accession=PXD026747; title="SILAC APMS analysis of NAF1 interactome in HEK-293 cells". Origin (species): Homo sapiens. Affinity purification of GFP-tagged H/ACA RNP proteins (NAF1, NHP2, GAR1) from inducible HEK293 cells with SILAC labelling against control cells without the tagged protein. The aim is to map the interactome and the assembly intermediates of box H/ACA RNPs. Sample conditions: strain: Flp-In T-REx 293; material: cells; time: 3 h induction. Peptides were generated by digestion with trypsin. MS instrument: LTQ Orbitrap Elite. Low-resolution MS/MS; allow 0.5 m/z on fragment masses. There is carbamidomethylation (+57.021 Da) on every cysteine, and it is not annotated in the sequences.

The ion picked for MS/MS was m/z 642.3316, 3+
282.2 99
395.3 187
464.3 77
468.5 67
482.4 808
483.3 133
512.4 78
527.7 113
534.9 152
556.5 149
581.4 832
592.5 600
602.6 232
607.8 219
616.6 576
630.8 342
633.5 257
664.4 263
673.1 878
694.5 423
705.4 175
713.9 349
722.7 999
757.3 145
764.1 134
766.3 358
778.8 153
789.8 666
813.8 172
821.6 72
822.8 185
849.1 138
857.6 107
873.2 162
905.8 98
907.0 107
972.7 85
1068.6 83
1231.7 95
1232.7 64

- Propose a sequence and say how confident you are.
  DR(+6)FGIDDQDYLVSLTR(+6) (99%)

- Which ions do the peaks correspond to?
  y2 = 282.2 | y3 = 395.3 | b8-H2O²⁺ = 468.5 | y4 = 482.4 | y4 isotope = 483.3 | b9²⁺ = 534.9 | y5 = 581.4 | b10²⁺ = 616.6 | b11²⁺ = 673.1 | y6 = 694.5 | y12²⁺ or b12²⁺ = 722.7 | b13²⁺ = 766.3 | b14²⁺ = 822.8 | y7 = 857.6 | b15²⁺ = 873.2 | y15²⁺ = 905.8 | y8 = 972.7 | b9 = 1068.6 | b10 = 1231.7 | b10 isotope = 1232.7

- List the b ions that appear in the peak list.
  b9, b10, b11, b13, b14 and b15.